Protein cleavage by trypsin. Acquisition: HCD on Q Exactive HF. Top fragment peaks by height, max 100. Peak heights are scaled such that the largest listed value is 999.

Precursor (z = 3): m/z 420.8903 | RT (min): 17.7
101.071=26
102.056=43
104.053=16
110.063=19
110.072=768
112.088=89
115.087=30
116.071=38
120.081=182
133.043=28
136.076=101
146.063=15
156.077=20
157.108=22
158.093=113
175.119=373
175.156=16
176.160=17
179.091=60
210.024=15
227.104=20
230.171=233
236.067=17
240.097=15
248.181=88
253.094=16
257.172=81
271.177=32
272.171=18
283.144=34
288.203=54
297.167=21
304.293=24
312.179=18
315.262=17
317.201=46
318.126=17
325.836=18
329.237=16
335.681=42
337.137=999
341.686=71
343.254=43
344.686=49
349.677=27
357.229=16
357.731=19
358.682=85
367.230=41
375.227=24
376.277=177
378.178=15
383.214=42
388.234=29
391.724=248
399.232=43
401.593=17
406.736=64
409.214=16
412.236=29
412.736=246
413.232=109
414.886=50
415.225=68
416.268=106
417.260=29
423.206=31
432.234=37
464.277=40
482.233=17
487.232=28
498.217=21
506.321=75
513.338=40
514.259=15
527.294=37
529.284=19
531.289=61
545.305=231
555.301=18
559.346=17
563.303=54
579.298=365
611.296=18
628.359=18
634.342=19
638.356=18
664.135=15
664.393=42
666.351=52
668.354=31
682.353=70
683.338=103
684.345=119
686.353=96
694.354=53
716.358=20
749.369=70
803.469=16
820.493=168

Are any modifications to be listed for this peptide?
Yes. Modification list: a TMT 6/10/11-plex tag on the N-terminus.

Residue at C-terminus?
Arginine [R].

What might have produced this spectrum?
* [TMT6plex]-SFDHEQLR: 0.99

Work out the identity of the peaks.
101.071,imm Q
102.056,imm E
110.072,imm H
112.088,imm R-NH3
120.081,imm F
157.108,y1-H2O
158.093,y1-NH3
175.119,y1
230.171,whole tag
271.177,y2-NH3
288.203,y2
317.201,b1
341.686,y5²⁺
349.677,b4-H2O²⁺
358.682,b4²⁺
399.232,y3-NH3
414.886,precursor-H2O³⁺
416.268,y3
423.206,b5²⁺
464.277,b2
487.232,b6²⁺
527.294,y4-H2O
545.305,y4
579.298,b3
716.358,b4

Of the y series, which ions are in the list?
y1, y2, y3, y4 and y5.

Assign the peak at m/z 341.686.
At m/z 341.686 the ion is y5²⁺, which denotes the last 5 residues (HEQLR), charge 2+.